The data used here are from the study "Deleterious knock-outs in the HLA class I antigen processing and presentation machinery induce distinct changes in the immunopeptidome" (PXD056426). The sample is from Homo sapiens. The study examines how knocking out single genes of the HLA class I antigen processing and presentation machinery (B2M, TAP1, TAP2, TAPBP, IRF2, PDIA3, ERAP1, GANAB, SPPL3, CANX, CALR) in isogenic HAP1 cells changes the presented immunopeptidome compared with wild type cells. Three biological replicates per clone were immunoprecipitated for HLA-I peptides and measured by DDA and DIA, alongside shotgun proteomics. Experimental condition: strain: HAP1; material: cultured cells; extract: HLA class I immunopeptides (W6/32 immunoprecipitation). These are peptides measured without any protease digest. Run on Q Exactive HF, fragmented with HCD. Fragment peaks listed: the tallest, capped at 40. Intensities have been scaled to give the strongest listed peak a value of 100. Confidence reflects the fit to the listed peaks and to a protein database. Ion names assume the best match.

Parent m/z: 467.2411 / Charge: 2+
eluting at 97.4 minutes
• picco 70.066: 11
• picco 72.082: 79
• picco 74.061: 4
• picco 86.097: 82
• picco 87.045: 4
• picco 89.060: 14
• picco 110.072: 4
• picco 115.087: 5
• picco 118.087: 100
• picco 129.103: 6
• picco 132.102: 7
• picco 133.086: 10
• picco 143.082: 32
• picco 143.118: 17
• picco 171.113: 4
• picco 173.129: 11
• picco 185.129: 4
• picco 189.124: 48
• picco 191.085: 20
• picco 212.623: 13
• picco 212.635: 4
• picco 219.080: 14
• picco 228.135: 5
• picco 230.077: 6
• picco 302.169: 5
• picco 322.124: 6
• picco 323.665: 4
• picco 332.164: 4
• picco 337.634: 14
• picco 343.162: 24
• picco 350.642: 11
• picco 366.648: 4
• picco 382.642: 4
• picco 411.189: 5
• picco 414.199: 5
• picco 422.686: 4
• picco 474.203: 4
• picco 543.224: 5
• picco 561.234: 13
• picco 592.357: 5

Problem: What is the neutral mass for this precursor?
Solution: 932.468 Da = 2 × (m/z − 1.00728).

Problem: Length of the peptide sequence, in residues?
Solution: Peptide length = 9 residues.

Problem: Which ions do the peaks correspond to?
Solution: y1 (118.087), Imm-L/I (86.097), Imm-V (72.082), y2 (189.124), internal AA (143.082), internal LND (343.162), a2 (191.085), b2 (219.080), b5 (561.234), internal ND (230.077), internal LN (228.135), internal AA-CO (115.087), b5-H2O (543.224), internal NDIA (414.199), b3 (332.164), y2-H2O (171.113), internal MLND (474.203), internal IA (185.129)

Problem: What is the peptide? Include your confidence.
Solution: SMLNDIAAV - confident, 99%

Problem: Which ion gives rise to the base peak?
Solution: Identity of m/z 118.087: y1 - the last residue (V), charge 1+.